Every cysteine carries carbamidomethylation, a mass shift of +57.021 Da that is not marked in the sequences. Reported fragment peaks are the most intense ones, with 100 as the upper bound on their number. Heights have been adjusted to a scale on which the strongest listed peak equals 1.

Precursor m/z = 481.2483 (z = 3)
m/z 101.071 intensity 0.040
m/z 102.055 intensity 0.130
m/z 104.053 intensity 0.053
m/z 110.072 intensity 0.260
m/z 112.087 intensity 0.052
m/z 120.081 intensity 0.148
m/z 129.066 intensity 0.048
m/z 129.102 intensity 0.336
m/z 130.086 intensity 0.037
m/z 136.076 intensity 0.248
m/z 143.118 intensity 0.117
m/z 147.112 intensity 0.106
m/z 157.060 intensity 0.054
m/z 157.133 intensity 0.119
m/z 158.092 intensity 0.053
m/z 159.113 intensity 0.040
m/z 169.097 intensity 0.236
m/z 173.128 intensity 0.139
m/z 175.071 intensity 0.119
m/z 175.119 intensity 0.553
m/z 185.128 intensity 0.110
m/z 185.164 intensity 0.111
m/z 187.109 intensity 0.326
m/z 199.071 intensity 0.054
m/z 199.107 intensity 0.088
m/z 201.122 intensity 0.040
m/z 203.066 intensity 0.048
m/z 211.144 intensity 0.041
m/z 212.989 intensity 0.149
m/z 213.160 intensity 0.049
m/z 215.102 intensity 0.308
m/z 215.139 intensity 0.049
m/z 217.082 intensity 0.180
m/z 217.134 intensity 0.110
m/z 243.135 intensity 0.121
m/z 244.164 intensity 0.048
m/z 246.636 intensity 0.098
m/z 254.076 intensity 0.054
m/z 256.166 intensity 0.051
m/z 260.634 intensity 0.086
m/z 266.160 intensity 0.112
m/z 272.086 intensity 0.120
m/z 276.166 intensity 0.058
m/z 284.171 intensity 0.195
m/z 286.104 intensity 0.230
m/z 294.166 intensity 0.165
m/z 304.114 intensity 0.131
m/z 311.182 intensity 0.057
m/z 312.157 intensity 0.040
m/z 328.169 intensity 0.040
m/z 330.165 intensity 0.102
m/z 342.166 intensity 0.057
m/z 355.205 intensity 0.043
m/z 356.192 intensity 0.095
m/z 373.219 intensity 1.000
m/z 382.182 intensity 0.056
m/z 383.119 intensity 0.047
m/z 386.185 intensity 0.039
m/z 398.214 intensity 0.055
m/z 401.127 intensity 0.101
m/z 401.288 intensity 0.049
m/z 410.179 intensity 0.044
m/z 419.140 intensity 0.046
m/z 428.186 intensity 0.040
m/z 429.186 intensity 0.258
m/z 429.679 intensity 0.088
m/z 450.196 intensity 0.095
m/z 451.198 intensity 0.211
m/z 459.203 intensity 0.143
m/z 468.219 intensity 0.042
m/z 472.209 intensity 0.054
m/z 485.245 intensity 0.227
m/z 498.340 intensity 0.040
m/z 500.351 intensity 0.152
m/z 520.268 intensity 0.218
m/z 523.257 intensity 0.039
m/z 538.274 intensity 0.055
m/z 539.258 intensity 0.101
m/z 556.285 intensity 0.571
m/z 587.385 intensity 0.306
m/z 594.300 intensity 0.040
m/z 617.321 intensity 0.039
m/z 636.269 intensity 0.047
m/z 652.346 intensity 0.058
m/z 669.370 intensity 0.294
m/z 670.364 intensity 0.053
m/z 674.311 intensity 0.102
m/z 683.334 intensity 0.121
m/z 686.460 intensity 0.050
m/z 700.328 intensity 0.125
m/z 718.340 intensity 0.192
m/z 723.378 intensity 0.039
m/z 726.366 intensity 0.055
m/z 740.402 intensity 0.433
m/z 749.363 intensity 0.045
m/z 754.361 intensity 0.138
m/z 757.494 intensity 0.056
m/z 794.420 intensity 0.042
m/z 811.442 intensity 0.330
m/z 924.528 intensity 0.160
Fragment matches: 147.112 y1 +K; 284.171 y2 +H; 398.214 y3 +N; 485.245 y4 +S; 556.285 y5 +A; 669.370 y6 +I; 740.402 y7 +A; 811.442 y8 +A; 924.528 y9 +L; 215.102 b2 +VD; 129.102 y1-H2O; 130.086 y1-NH3; 266.160 y2-H2O; 468.219 y4-NH3; 538.274 y5-H2O; 539.258 y5-NH3; 652.346 y6-NH3; 723.378 y7-NH3; 794.420 y8-NH3; 187.109 a2; 256.166 int LAA; 286.104 int SSE-H2O; 304.114 int SSE; 312.157 int SEL-H2O; 330.165 int SEL; 410.179 int ASNH; 419.140 int DSSE; 102.055 Imm-E; 110.072 Imm-H
Top hit: VDSSELAAIASNHK (0.99)
Formula: C60H100N18O23; Calculated monoisotopic mass: 1440.7209 Da; Precursor mass error: +1.5 ppm; Backbone bonds with an ion: 10 of 13; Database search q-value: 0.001; From protein: VWFA domain-containing protein (DPMN_108701, A0A9D4QMB7); Position in protein: 602-615; Protein's organism: Dreissena polymorpha; Neutral mass: 1440.723 Da

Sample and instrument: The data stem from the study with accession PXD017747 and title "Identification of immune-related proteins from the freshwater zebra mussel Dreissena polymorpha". Sample origin: Dreissena polymorpha. Proteolysis was carried out with trypsin. MS/MS acquired on Q Exactive HF.